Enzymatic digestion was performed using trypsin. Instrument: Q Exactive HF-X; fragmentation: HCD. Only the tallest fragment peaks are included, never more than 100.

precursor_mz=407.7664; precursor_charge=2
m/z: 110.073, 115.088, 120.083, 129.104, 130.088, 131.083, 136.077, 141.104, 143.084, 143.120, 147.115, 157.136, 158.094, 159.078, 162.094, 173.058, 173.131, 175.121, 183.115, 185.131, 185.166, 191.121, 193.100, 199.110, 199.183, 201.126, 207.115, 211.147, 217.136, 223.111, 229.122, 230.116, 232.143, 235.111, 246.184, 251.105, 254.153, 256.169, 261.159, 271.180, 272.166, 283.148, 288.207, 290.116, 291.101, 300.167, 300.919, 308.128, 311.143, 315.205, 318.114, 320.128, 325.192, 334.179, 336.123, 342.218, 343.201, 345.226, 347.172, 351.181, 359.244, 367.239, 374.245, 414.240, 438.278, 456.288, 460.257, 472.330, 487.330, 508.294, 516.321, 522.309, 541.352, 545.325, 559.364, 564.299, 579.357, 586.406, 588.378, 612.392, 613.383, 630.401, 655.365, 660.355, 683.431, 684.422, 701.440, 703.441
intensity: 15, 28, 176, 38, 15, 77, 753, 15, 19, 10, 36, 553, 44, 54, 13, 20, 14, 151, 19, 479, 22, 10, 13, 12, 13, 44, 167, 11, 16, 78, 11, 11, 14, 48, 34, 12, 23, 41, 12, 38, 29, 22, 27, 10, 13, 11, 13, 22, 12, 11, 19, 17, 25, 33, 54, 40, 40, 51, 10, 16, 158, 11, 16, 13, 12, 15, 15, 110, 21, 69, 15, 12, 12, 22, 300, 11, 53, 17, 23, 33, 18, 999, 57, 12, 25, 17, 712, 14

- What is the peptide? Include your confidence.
  IAASLALR
Certainty: secure, 99%
Also possible: -

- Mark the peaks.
  630.401: y6, 701.440: y7, 157.136: a2, 185.131: b2, 559.364: y5, 359.244: y3, 175.121: y1, 472.330: y4, 131.083: internal AS-CO, 159.078: internal AS, 158.094: y1-NH3, 201.126: internal SL, 256.169: b3, 342.218: y3-NH3, 343.201: b4, 271.180: y2-NH3, 612.392: y6-H2O, 272.166: internal ASL, 115.088: internal AA-CO, 288.207: y2, 683.431: y7-H2O, 325.192: b4-H2O, 254.153: internal ASL-H2O, 143.084: internal AA, 183.115: internal SL-H2O, 456.288: b5, 173.131: internal SL-CO, 541.352: y5-H2O, 438.278: b5-H2O, 315.205: a4, 230.116: internal AAS

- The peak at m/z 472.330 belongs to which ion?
  m/z 472.330, ion y4, the last 4 residues (LALR), charge 1+.